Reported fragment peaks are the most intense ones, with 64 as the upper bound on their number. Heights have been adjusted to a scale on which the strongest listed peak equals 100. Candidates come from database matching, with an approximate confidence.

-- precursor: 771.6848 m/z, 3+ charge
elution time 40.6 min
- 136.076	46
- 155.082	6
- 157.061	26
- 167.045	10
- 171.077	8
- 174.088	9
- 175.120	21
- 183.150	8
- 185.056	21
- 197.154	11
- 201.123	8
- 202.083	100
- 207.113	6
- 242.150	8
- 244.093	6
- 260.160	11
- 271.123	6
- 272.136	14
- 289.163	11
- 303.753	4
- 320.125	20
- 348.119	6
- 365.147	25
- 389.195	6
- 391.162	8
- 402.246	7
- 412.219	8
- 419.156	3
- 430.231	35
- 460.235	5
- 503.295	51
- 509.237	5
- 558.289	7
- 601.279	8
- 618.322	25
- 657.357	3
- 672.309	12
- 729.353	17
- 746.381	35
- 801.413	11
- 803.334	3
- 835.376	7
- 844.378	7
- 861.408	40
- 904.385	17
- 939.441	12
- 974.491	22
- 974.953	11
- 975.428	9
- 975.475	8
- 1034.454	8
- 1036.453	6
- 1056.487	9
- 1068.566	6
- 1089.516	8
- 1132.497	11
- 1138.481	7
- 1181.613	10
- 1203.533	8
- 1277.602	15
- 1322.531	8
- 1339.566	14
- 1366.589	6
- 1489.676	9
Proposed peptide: SNYATMRPDSTDIDQDTINR
Confidence: confident
Modified residues: none | Theoretical neutral mass: 2312.0339 Da | Precursor error: -0.6 ppm | Matched intensity: 63% | Bond coverage: 14 of 19 | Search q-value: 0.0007 | From protein: Collagen alpha-2(VI) chain (COL6A2, A0A9L0T114) | Position in protein: 209-228 | Organism: Equus caballus | Observed mass: 2312.033 Da
What each peak is:
- 136.076	46 = immonium Y
- 155.082	6 = ?
- 157.061	26 = ?
- 167.045	10 = ?
- 171.077	8 = ?
- 174.088	9 = a2
- 175.120	21 = y1
- 183.150	8 = ?
- 185.056	21 = b2-NH3
- 197.154	11 = ?
- 201.123	8 = ?
- 202.083	100 = b2
- 207.113	6 = ?
- 242.150	8 = ?
- 244.093	6 = DQ internal
- 260.160	11 = ?
- 271.123	6 = ?
- 272.136	14 = y2-NH3
- 289.163	11 = y2
- 303.753	4 = ?
- 320.125	20 = ?
- 348.119	6 = b3-NH3
- 365.147	25 = b3
- 389.195	6 = TMR internal
- 391.162	8 = ?
- 402.246	7 = y3
- 412.219	8 = ?
- 419.156	3 = b4-NH3
- 430.231	35 = ?
- 460.235	5 = ATMR internal
- 503.295	51 = y4
- 509.237	5 = ?
- 558.289	7 = ?
- 601.279	8 = ?
- 618.322	25 = y5
- 657.357	3 = ?
- 672.309	12 = ?
- 729.353	17 = y6-NH3
- 746.381	35 = y6
- 801.413	11 = ?
- 803.334	3 = ?
- 835.376	7 = ?
- 844.378	7 = y7-NH3
- 861.408	40 = y7
- 904.385	17 = ?
- 939.441	12 = y16²⁺
- 974.491	22 = y8
- 974.953	11 = y17²⁺
- 975.428	9 = ?
- 975.475	8 = ?
- 1034.454	8 = ?
- 1036.453	6 = b9
- 1056.487	9 = y18²⁺
- 1068.566	6 = ?
- 1089.516	8 = y9
- 1132.497	11 = ?
- 1138.481	7 = ?
- 1181.613	10 = ?
- 1203.533	8 = ?
- 1277.602	15 = y11
- 1322.531	8 = b12-NH3
- 1339.566	14 = b12
- 1366.589	6 = ?
- 1489.676	9 = y13

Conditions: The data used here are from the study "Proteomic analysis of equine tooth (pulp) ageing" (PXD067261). Source organism: Equus caballus. Label-free proteomics of horse cheek tooth dental pulp to characterise protein changes with ageing and dental disease. Teeth came from mature adult, old healthy and diseased (apical infection) horses, with old healthy teeth as age-matched controls for disease. The sample: material: dental pulp of cheek tooth; extract: guanidine hydrochloride extract. Cleaved with trypsin. The mass spectrometer was Q Exactive HF.